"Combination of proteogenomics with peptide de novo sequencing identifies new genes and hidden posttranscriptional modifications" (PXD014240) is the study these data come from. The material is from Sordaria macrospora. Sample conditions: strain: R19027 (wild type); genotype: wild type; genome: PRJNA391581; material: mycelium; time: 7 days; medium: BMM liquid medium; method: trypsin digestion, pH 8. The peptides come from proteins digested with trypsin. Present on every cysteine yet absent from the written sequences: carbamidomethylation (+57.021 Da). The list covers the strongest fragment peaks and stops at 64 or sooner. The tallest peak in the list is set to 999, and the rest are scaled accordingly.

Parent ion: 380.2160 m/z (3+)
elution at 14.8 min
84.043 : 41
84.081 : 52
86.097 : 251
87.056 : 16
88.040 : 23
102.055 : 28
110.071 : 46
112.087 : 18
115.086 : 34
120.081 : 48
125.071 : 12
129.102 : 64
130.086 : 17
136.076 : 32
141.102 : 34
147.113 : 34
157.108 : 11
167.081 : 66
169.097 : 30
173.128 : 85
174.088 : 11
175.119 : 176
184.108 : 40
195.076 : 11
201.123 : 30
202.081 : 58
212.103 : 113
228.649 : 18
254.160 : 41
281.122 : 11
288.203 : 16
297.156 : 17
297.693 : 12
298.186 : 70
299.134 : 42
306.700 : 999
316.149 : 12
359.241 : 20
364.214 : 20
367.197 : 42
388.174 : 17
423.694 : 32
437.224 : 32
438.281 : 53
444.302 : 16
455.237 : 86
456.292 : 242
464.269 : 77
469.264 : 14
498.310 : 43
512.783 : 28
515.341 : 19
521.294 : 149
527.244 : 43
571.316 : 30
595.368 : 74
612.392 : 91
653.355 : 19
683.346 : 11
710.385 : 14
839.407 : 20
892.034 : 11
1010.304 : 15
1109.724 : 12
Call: PNSIDPALRR
Posterior probability: 99%
Elemental formula: C48H83N17O15 | Error: +0.6 ppm | Explained intensity: 69% | Protein: CDC48 protein (SMACR_00109, A0A8S8ZNS3) | Residues: 370-379 | Order not shown by the fragments: L8-R9
Ion assignments: 306.700 [y5++] | 86.097 [immonium L/I] | 175.119 [y1] | 521.294 [y9++] | 212.103 [b2] | 612.392 [y5] | 173.128 [int. SI-CO] | 464.269 [y8++] | 595.368 [y5-NH3] | 298.186 [y5-NH3++] | 202.081 [int. NS] | 438.281 [int. PALR] | 527.244 [b5] | 498.310 [y4-NH3] | 299.134 [b3] | 184.108 [a2] | 141.102 [int. PA-CO] | 169.097 [int. PA] | 201.123 [int. SI] | 512.783 [y9-NH3++] | 88.040 [immonium D] | 364.214 [y6++] | 515.341 [y4] | 112.087 [immonium R-NH3] | 444.302 [y3] | 87.056 [immonium N] | 710.385 [y6-NH3] | 316.149 [int. SID] | 281.122 [b3-H2O] | 174.088 [int. NS-CO] | 157.108 [y1-H2O] | 195.076 [b2-NH3]